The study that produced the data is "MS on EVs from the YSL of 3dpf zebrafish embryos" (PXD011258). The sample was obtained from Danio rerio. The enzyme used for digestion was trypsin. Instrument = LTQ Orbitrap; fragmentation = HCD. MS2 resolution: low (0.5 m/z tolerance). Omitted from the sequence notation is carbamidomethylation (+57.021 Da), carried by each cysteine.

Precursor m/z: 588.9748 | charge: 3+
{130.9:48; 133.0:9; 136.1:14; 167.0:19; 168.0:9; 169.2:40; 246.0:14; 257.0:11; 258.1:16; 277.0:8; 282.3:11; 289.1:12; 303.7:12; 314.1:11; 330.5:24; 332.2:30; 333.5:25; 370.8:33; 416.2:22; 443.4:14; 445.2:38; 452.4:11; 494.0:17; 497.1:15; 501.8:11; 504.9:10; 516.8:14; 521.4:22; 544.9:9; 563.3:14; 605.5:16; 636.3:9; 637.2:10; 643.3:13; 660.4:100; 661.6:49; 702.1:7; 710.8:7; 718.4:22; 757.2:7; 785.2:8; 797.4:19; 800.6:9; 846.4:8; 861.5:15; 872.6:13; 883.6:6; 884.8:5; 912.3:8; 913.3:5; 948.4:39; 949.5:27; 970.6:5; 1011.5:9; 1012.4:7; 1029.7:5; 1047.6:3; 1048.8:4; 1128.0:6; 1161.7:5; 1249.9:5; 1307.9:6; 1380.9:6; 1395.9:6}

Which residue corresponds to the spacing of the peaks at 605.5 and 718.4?
Here the gap is 112.9, a match for leucine or isoleucine (L/I) with its residue mass of 113.1.

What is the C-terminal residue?
Arginine, written R.

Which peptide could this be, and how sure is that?
LCPAYLVSSNPFLQR
ID confidence: 0.99

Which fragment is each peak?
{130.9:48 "unassigned"; 133.0:9 "unassigned"; 136.1:14 "imm Y"; 167.0:19 "unassigned"; 168.0:9 "unassigned"; 169.2:40 "unassigned"; 246.0:14 "a2"; 257.0:11 "unassigned"; 258.1:16 "unassigned"; 277.0:8 "unassigned"; 282.3:11 "y4(2+)"; 289.1:12 "unassigned"; 303.7:12 "unassigned"; 314.1:11 "unassigned"; 330.5:24 "unassigned"; 332.2:30 "unassigned"; 333.5:25 "unassigned"; 370.8:33 "unassigned"; 416.2:22 "y3"; 443.4:14 "unassigned"; 445.2:38 "unassigned"; 452.4:11 "unassigned"; 494.0:17 "unassigned"; 497.1:15 "unassigned"; 501.8:11 "unassigned"; 504.9:10 "unassigned"; 516.8:14 "unassigned"; 521.4:22 "unassigned"; 544.9:9 "unassigned"; 563.3:14 "y4"; 605.5:16 "b5"; 636.3:9 "unassigned"; 637.2:10 "unassigned"; 643.3:13 "y5-NH3"; 660.4:100 "y5"; 661.6:49 "y5 13C"; 702.1:7 "unassigned"; 710.8:7 "unassigned"; 718.4:22 "b6"; 757.2:7 "unassigned"; 785.2:8 "unassigned"; 797.4:19 "unassigned"; 800.6:9 "unassigned"; 846.4:8 "unassigned"; 861.5:15 "y7"; 872.6:13 "unassigned"; 883.6:6 "unassigned"; 884.8:5 "unassigned"; 912.3:8 "unassigned"; 913.3:5 "unassigned"; 948.4:39 "y8"; 949.5:27 "y8 13C"; 970.6:5 "unassigned"; 1011.5:9 "unassigned"; 1012.4:7 "unassigned"; 1029.7:5 "unassigned"; 1047.6:3 "y9"; 1048.8:4 "unassigned"; 1128.0:6 "unassigned"; 1161.7:5 "unassigned"; 1249.9:5 "unassigned"; 1307.9:6 "unassigned"; 1380.9:6 "unassigned"; 1395.9:6 "unassigned"}

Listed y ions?
y3, y4, y5, y7, y8 and y9.

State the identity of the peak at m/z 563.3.
Identity of m/z 563.3: y4 - the last 4 residues (FLQR), charge 1+.

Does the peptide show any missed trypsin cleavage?
None were missed.

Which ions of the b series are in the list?
b5 and b6.